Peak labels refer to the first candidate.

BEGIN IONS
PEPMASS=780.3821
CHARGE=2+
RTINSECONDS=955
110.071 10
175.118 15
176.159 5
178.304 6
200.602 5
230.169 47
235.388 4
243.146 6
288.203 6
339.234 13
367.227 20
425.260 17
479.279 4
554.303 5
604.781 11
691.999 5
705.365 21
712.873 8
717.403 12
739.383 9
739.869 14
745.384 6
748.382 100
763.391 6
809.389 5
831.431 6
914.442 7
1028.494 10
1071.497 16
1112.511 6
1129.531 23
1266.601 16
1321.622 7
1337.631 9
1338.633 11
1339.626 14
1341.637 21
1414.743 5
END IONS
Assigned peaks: y1 +R 175.12; y2 +I 288.20; y3 +H 425.26; y4 +E 554.30; b1 +[TMT6plex]-H 367.23; b4 +TNY 745.38; y7-CH4SO 914.44; y8-CH4SO 1028.49; y9-CH4SO 1129.53; b7-CH4SO 1071.50; a1 339.23; parent-CH4SO(2+) 748.38; immonium H 110.07; intact tag 230.17
Peptide call: [TMT6plex]-HTNYNM[Oxidation]EHIR
Estimated probability: 99%
Competing matches: none close
PTMs: a TMT 6/10/11-plex tag on the N-terminus and oxidation on M6 | Chemical formula: C63[13C]4H103N20[15N]O20S | Theoretical neutral mass: 1558.7514 Da | Precursor error: -1.1 ppm | Explained intensity: 58% | Cleavages seen: 6 of 9 | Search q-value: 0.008 | Protein: Alpha-actinin-1 (Actn1, Q7TPR4) | Location: 705-714 | Protein's organism: Mus musculus | Measured neutral mass: 1558.750 Da | Order not fixed by the main ion series: T2-Y4, N5-M6

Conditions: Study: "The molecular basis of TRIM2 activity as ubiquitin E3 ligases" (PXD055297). Species listed for the study: Homo sapiens and Mus musculus. Sample conditions: method: TMT isobaric labelling, high pH reversed-phase fractionation, nanoLC-MS/MS DDA; fraction: fraction 7. Proteins were subjected to digestion with trypsin. The peptide ions were fragmented by HCD.